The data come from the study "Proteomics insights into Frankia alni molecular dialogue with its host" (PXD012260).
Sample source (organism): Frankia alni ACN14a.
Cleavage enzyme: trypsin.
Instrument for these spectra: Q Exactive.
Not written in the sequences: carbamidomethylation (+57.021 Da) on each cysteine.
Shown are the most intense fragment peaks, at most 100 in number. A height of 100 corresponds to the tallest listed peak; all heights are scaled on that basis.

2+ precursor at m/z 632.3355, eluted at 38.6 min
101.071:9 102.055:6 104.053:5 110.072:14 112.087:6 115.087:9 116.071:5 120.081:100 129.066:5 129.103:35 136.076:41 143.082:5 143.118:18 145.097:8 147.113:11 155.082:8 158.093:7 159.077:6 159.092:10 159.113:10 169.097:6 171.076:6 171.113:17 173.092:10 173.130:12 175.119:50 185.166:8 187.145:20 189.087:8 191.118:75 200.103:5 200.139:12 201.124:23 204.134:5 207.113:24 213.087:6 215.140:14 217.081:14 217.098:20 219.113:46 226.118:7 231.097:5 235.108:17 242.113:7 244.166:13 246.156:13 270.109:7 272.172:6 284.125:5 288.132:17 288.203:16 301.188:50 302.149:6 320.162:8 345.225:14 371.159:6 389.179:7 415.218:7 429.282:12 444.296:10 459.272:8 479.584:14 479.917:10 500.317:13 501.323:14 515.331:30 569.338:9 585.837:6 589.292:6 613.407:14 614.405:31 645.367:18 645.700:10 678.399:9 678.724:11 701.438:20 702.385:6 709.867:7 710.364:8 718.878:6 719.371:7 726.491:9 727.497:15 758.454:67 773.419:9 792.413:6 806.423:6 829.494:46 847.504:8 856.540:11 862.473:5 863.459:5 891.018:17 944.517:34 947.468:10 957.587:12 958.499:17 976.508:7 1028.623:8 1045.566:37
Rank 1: AFTDAGSVAVVAR 99%
Calculated mass: 1262.6619 Da; Precursor mass error: -4.3 ppm; Share of listed intensity explained: 39%; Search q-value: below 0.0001; From protein: Alcohol dehydrogenase, zinc-dependent (FRAAL3758, Q0RJB1); Organism: Frankia alni; Neutral mass: 1262.656 Da; Residues whose order the peaks leave open: A1-F2
What each peak is: 175.119 y1 +R, 246.156 y2 +A, 345.225 y3 +V, 444.296 y4 +V, 515.331 y5 +A, 614.405 y6 +V, 701.438 y7 +S, 758.454 y8 +G, 829.494 y9 +A, 944.517 y10 +D, 1045.566 y11 +T, 219.113 b2 +AF, 320.162 b3 +T, 158.093 y1-NH3, 302.149 b3-H2O, 191.118 a2, 112.087 imm R-NH3, 120.081 imm F